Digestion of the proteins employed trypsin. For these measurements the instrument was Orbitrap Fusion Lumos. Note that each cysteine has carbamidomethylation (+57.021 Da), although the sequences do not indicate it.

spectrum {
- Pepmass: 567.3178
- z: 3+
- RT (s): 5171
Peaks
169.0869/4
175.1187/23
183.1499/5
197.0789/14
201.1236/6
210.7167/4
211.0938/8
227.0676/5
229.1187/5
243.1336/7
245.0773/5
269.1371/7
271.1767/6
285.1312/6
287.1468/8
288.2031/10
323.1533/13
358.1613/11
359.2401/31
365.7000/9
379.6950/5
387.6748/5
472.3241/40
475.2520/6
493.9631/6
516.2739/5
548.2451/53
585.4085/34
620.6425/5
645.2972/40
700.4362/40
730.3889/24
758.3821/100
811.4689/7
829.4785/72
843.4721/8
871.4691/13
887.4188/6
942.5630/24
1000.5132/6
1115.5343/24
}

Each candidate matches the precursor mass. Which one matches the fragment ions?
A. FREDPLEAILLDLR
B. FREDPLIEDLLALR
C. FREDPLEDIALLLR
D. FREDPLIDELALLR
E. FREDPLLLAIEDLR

B (FREDPLIEDLLALR).

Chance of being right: 0.99
Ions assigned: {"b_6": 758.3821, "y_7": 829.4785, "b_4": 548.2451, "y_6": 700.4362, "y_4": 472.3241, "b_5": 645.2972, "y_5": 585.4085, "y_3": 359.2401, "a_6": 730.3889, "y_8": 942.5630, "b_9": 1115.5343, "y_1": 175.1187, "b_5²⁺": 323.1533, "b_7": 871.4691, "IED internal": 358.1613, "y_2": 288.2031, "a_7": 843.4721, "b_2-NH3": 287.1468, "IE internal": 243.1336, "y_7-H2O": 811.4689, "DL-CO internal": 201.1236, "y_2-NH3": 271.1767, "b_8": 1000.5132, "ED internal": 245.0773, "DL internal": 229.1187, "ED-H2O internal": 227.0676, "b_6²⁺": 379.6950}